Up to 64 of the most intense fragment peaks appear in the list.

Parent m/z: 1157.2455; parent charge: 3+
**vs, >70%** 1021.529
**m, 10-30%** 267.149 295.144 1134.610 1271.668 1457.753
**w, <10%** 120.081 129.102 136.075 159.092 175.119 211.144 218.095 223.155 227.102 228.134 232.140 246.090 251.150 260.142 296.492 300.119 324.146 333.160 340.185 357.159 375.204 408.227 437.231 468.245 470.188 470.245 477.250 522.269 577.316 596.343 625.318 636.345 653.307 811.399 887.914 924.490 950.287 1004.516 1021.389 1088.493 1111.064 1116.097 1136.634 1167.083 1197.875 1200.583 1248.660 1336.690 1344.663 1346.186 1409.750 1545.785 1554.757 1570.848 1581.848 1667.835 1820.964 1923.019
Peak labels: 175.119 y1, 232.140 y2, 811.399 y7, 924.490 y8, 1021.529 y9, 1134.610 y10, 1271.668 y11, 636.345 y11²⁺, 1457.753 y12, 1570.848 y13, 1820.964 y15, 1111.064 y19²⁺, 1344.663 y23²⁺, 295.144 b2, 408.227 b3, 522.269 b4, 653.307 b5, 1248.660 b10, 1554.757 b26²⁺, 1004.516 y9-NH3, 1545.785 b26-H2O²⁺, 267.149 a2, 625.318 a5, 211.144 internal-IP, 218.095 internal-NM-CO, 223.155 internal-HI-CO, 227.102 internal-PE, 228.134 internal-LN, 246.090 internal-NM, 251.150 internal-HI, 260.142 internal-MK, 300.119 internal-PSD, 324.146 internal-WH, 340.185 internal-PEI, 375.204 internal-FLN, 437.231 internal-LWH, 468.245 internal-PEIQ, 120.081 Imm-F, 136.075 Imm-Y, 159.092 Imm-W
Possible sequences:
  FFLNMKPEIQPSDTSYLWHIPLSYVTEGR isolated at M+1	85%
  something unlisted	15%
Modified residues: none
Matched intensity: 80%
Protein: Leucyl-cystinyl aminopeptidase (LNPEP, Q9UIQ6)
Taxon: Homo sapiens
Order taken from the database: P7-Q10, P11-T14, S15-Y16, S23-T26

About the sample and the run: Material from Homo sapiens was analysed. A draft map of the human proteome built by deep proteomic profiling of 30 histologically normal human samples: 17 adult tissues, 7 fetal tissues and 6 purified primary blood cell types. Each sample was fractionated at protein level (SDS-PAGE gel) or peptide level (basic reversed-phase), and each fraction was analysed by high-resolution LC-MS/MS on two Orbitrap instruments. Conditions of this sample: clinical group: histologically normal; time: adult; material: monocytes; extract: basic reversed-phase peptide fractionation; method: basic reversed-phase fractionation, LTQ Orbitrap Elite; fraction: 06. The peptides come from proteins digested with trypsin. Fragmentation was done with HCD.